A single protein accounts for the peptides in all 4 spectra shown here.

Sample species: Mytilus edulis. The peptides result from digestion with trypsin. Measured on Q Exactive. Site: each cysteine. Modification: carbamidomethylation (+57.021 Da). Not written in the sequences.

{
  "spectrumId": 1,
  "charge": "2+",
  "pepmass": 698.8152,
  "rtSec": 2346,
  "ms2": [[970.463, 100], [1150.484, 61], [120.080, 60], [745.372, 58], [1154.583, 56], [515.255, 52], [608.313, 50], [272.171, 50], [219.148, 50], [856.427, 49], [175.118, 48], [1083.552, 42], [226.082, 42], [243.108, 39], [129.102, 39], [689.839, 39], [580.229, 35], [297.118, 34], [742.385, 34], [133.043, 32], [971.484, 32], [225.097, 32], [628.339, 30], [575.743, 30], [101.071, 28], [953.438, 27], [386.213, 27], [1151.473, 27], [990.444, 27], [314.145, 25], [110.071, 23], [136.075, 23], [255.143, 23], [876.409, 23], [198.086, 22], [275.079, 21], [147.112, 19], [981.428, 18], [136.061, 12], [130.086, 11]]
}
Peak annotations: 175.118 [y1+ +R], 608.313 [y5+], 745.372 [y6+ +H], 876.409 [y7+ +M], 990.444 [y8+ +N], 1150.484 [y9+ +C], 575.743 [y9++], 219.148 [a2+], 110.071 [imm H], 120.080 [imm F], 133.043 [imm C(cam)], 136.075 [imm Y]
First choice: FVCNMHNGVYR - 99%
Probably mixed in: QNALNNNIENPR (2+), giving 243.108 [b2+], 272.171 [y2+], 314.145 [b3+], 386.213 [y3+], 515.255 [y4+], 628.339 [y5+], 742.385 [y6+], 856.427 [y7+], 970.463 [y8+], 1083.552 [y9+], 1154.583 [y10+]

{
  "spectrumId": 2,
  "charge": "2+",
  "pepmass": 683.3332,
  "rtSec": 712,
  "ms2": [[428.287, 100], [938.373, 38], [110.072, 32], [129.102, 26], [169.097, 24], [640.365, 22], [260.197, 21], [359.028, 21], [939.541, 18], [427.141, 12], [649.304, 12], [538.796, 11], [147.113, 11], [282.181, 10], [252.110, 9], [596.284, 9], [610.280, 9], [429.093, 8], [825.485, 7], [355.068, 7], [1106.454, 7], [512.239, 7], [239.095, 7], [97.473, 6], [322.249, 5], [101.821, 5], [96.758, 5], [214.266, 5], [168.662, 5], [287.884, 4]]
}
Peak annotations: 147.113 [y1+ +K], 260.197 [y2+ +L], 428.287 [y4+ +PA], 640.365 [y6+ +PD], 825.485 [y8+ +GK], 538.796 [y10++ +HN], 427.141 [b3+ +CEH], 938.373 [b8+], 610.280 [b11++ +PAL], 129.102 [y1-H2O+], 169.097 [PA internal], 252.110 [HN internal], 282.181 [PAL internal], 110.072 [imm H]
First choice: CEHNGKPDPALK - 99%

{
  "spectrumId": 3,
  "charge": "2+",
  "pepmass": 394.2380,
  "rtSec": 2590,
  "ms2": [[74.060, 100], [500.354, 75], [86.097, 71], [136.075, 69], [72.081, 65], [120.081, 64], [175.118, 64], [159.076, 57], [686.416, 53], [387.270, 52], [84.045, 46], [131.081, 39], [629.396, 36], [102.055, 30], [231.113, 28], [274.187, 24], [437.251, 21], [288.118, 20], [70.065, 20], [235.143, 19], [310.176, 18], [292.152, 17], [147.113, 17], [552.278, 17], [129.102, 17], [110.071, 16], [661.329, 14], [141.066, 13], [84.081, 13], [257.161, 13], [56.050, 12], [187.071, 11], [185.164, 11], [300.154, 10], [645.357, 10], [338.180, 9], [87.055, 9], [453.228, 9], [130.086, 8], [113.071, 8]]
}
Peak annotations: 175.118 [y1+ +R], 274.187 [y2+ +V], 387.270 [y3+ +I], 500.354 [y4+ +L], 629.396 [y5+ +E], 686.416 [y6+ +G], 159.076 [b2+ +TG], 288.118 [b3+ +E], 257.161 [y2-NH3+], 141.066 [b2-H2O+], 74.060 [a1+], 131.081 [a2+], 187.071 [GE internal], 300.154 [GEL internal], 72.081 [imm V], 84.045 [imm E-H2O], 86.097 [imm L/I], 102.055 [imm E]
First choice: TGELIVR - 99%

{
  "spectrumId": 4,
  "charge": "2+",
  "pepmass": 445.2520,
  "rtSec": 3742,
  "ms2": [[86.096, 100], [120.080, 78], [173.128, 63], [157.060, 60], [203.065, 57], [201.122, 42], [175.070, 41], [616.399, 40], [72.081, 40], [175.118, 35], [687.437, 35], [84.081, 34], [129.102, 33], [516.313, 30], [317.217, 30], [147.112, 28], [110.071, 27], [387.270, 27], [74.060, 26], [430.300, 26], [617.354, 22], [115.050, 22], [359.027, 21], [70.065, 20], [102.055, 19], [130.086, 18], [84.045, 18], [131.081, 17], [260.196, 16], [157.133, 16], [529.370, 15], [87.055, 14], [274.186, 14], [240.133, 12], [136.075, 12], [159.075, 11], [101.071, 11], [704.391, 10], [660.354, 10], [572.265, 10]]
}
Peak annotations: 147.112 [y1+ +K], 260.196 [y2+ +L], 317.217 [y3+ +G], 430.300 [y4+ +L], 529.370 [y5+ +V], 616.399 [y6+ +S], 687.437 [y7+ +A], 203.065 [b2+ +SD], 129.102 [y1-H2O+], 130.086 [y1-NH3+], 175.070 [a2+], 72.081 [imm V], 84.081 [imm K-NH3], 86.096 [imm L/I]
First choice: SDASVLGLK - 99%

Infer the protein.
NRCAM (MEDL_64353, A0A8S3VCR4).

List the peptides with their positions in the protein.
FVCNMHNGVYR (284-294), SDASVLGLK (321-329), CEHNGKPDPALK (522-533), TGELIVR (581-587).

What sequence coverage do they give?
3% of the sequence (39 out of 1271 residues).